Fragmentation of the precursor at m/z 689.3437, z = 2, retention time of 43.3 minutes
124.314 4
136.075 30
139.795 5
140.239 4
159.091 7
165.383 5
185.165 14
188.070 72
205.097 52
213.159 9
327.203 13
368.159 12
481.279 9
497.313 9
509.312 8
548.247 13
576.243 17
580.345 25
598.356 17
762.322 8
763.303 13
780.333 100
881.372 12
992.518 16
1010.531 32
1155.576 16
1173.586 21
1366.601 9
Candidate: IVGGVATPSGNGYW
How sure: 0.90
Theoretical neutral mass: 1376.6725 Da | Error: +0.3 ppm | Source protein: SCP domain-containing protein (FEAC_26540, A0A0D8FR53) | Protein positions: 259-272 | Neutral mass: 1376.673 Da | Termini: one end was not made by the enzyme
Fragment matches:
136.075: Imm-Y
159.091: Imm-W
185.165: a2
205.097: y1
213.159: b2
327.203: b4
368.159: y2
497.313: b6
576.243: internal PSGNGY
580.345: b7-H2O
598.356: b7
762.322: y7-H2O
763.303: y7-NH3
780.333: y7
881.372: y8
992.518: b12-H2O
1010.531: b12
1155.576: b13-H2O
1173.586: b13

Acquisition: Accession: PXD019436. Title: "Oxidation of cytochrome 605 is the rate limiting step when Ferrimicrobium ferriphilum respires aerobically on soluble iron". The sample was sourced from Ferrimicrobium acidiphilum DSM 19497. Digestion was done with trypsin. Which instrument and fragmentation? Orbitrap Fusion and HCD.